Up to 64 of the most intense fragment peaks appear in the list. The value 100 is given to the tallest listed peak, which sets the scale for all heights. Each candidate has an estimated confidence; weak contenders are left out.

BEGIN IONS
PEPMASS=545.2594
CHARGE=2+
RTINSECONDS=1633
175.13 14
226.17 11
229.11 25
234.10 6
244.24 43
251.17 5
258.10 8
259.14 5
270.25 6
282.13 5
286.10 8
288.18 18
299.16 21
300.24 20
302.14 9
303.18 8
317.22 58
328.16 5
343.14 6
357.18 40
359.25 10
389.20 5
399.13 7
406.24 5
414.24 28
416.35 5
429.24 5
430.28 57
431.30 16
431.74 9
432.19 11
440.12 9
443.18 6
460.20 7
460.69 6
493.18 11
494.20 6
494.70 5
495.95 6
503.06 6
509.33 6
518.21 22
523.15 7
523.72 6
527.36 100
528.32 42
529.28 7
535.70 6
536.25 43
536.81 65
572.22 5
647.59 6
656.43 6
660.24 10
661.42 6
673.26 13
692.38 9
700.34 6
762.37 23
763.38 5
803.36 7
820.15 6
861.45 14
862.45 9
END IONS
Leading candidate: LDVDESQQR, high
Mods: none
Mass error: -5.1 ppm
Protein: PH domain-containing protein (AB1Y20_014403, A0AB34IEW4)
Position in protein: 325-333
Species: Prymnesium parvum
Residues the ladder does not order: L1-D2
Assigned peaks: 175.13: y_1; 229.11: b_2; 286.10: y_2-17; 303.18: y_2; 328.16: b_3; 414.24: y_3-17; 431.30: y_3; 443.18: b_4; 518.21: y_4; 536.25: prec-18(2+); 572.22: b_5; 762.37: y_6; 763.38: y_6 M+1; 861.45: y_7; 862.45: y_7 M+1

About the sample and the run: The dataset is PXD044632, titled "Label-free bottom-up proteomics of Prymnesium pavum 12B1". In terms of species, the sample is from Prymnesium parvum. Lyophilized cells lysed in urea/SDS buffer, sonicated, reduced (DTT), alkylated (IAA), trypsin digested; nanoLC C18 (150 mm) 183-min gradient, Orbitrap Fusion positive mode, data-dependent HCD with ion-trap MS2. Conditions of this sample: strain: 12B1; material: lyophilized cell pellet; extract: tryptic peptides (urea/SDS lysate). The proteins underwent trypsin digestion. The instrument in this experiment was Orbitrap Fusion; ions were fragmented by CID. The fragment scans are low resolution (about ±0.5 m/z).